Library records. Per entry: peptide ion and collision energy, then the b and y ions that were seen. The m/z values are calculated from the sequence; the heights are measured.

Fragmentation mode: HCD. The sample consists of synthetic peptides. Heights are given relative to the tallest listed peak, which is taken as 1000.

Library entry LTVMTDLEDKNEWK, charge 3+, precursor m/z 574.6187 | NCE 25
147.11 ... 20 [y1+]
215.14 ... 160 [b2+]
333.19 ... 50 [y2+]
462.23 ... 10 [y3+]
531.27 ... 40 [y8++]
576.28 ... 10 [y4+]
588.78 ... 10 [y9++]
639.30 ... 150 [y10++]
704.37 ... 40 [y5+]
704.82 ... 420 [y11++]
754.36 ... 1000 [y12++]
804.88 ... 410 [y13++]
819.40 ... 30 [y6+]
948.44 ... 30 [y7+]
1061.53 ... 10 [y8+]
1176.55 ... 10 [y9+]
1277.60 ... 50 [y10+]

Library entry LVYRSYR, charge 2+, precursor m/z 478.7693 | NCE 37
175.12 ... 1000 [y1+]
213.16 ... 500 [b2+]
291.16 ... 88 [y4++]
338.18 ... 147 [y2+]
372.69 ... 265 [y5++]
422.23 ... 294 [y6++]
425.21 ... 559 [y3+]
532.32 ... 177 [b4+]
581.32 ... 29 [y4+]
619.36 ... 147 [b5+]
744.38 ... 147 [y5+]
782.42 ... 206 [b6+]
843.45 ... 59 [y6+]

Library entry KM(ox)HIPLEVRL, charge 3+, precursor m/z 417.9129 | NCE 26
207.10 ... 30 [b3++]
263.64 ... 40 [b4++]
276.14 ... 10 [b2+]
312.17 ... 90 [b5++]
363.73 ... 1000 [y6++]
368.71 ... 50 [b6++]
387.27 ... 150 [y3+]
413.20 ... 470 [b3+]
420.27 ... 30 [y7++]
433.23 ... 20 [b7++]
516.31 ... 470 [y4+]
526.28 ... 320 [b4+]
562.32 ... 10 [y9++]
629.40 ... 300 [y5+]
726.45 ... 490 [y6+]

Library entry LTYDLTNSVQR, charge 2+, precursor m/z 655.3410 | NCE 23
175.12 ... 150 [y1+]
215.14 ... 480 [b2+]
303.18 ... 170 [y2+]
378.20 ... 20 [b3+]
402.25 ... 90 [y3+]
409.23 ... 50 [y7++]
489.28 ... 210 [y4+]
493.23 ... 370 [b4+]
548.28 ... 720 [y9++]
598.80 ... 210 [y10++]
603.32 ... 450 [y5+]
606.31 ... 200 [b5+]
704.37 ... 1000 [y6+]
707.36 ... 70 [b6+]
817.45 ... 480 [y7+]
821.40 ... 40 [b7+]
908.44 ... 30 [b8+]
932.48 ... 620 [y8+]
1007.50 ... 30 [b9+]
1095.54 ... 850 [y9+]
1135.56 ... 30 [b10+]
1196.59 ... 130 [y10+]